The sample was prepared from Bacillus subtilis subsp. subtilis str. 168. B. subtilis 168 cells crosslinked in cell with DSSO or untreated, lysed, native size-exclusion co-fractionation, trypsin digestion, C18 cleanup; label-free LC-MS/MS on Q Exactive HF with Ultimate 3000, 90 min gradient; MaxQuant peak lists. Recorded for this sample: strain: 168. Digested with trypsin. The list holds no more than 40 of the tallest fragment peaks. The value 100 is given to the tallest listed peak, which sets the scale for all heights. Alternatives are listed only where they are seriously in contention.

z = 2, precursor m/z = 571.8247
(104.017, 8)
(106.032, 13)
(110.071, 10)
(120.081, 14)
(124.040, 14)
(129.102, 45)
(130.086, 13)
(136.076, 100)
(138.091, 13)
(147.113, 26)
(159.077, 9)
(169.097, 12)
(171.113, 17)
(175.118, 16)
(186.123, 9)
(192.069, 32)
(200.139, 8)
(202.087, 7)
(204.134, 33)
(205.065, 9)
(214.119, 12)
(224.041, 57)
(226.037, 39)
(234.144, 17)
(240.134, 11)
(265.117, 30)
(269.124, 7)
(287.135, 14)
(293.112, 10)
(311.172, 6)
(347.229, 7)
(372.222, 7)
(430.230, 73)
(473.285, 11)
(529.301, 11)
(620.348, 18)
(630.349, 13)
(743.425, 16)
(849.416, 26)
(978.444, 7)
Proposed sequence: IGSAALTVPEGK (prob. 99%)
Modified residues: none
Chemical formula: C50H87N13O17
Theoretical neutral mass: 1141.6343 Da
Mass error: +0.5 ppm
Matched intensity: 37%
Backbone bonds with an ion: 7 of 11
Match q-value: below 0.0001
From protein: Oligosaccharides import ATP-binding protein MsmX (msmX, P94360)
Identified fragments:
129.102	y1-H2O
130.086	y1-NH3
147.113	y1
171.113	b2
186.123	y2-H2O
204.134	y2
240.134	b3-H2O
287.135	internal GSAA
311.172	b4-H2O
372.222	y7 2+
430.230	y4
529.301	y5
630.349	y6
743.425	y7